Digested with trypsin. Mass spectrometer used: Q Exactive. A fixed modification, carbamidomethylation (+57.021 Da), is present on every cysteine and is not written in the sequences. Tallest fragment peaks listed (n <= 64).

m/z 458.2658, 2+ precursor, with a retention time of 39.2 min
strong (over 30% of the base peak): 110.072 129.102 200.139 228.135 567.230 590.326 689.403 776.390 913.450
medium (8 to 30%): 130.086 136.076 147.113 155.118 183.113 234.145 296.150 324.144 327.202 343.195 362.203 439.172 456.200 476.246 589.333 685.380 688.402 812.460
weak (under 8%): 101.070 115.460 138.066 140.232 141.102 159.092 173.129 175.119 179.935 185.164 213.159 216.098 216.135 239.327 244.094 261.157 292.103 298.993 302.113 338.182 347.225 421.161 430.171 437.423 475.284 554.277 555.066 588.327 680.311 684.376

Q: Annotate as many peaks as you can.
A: y1-H2O (129.102) | y1-NH3 (130.086) | y1 (147.113) | a2 (200.139) | b2 (228.135) | y2 (261.157) | b3 (327.202) | y3 (362.203) | y4 (476.246) | y5 (589.333) | y6 (688.402)

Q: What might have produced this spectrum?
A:
#1 NLVINTNK	99%
Looks chimeric with: HWDQISK [z=2] - y2 (234.145) | b2 (324.144) | b3 (439.172) | y4 (475.284) | b4 (567.230) | b5 (680.311) | y6 (776.390)